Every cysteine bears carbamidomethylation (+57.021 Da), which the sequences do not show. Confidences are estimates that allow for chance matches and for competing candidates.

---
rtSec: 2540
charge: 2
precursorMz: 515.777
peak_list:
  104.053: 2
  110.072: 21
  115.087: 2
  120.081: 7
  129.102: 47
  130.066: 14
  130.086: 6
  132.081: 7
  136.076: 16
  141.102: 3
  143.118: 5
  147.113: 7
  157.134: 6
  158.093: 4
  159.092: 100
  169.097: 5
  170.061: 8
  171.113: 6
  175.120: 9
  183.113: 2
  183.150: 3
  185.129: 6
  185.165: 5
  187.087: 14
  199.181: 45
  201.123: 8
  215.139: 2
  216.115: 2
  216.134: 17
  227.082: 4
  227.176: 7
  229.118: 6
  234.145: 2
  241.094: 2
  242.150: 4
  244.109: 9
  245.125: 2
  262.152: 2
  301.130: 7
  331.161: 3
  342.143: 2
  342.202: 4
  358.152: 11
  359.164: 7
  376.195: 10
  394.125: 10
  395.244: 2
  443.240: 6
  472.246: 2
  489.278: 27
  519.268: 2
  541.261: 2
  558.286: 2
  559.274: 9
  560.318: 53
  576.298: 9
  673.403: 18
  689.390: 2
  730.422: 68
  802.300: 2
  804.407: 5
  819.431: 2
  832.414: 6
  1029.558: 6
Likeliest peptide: GGWGLAINSR
Probability correct: 0.99
PTMs: none
Elemental formula: C45H71N15O13
Matched intensity: 50%
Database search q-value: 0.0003
Source protein: Family 1 extracellular solute-binding protein (TPE_2451, S5ZWW4)
Residues: 310-319
Neutral mass: 1029.539 Da
Residues the ladder does not order: G1-W3
Explained peaks: 175.12 [y(1) +R]; 262.15 [y(2) +S]; 376.20 [y(3) +N]; 489.28 [y(4) +I]; 560.32 [y(5) +A]; 673.40 [y(6) +L]; 730.42 [y(7) +G]; 301.13 [b(3) +GGW]; 358.15 [b(4) +G]; 158.09 [y(1)-NH3]; 245.13 [y(2)-NH3]; 143.12 [GL-CO internal]; 157.13 [LA-CO internal]; 171.11 [GL internal]; 185.13 [LA internal]; 216.12 [GW-CO internal]; 242.15 [GLA internal]; 244.11 [GW internal]; 159.09 [immonium W]

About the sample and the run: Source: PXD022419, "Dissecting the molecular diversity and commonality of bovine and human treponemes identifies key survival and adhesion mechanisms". Conditions of this sample: organism: Treponema pedis; material: cell pellet. Protease for the digest: trypsin. The mass spectrometer used for acquisition was Q Exactive.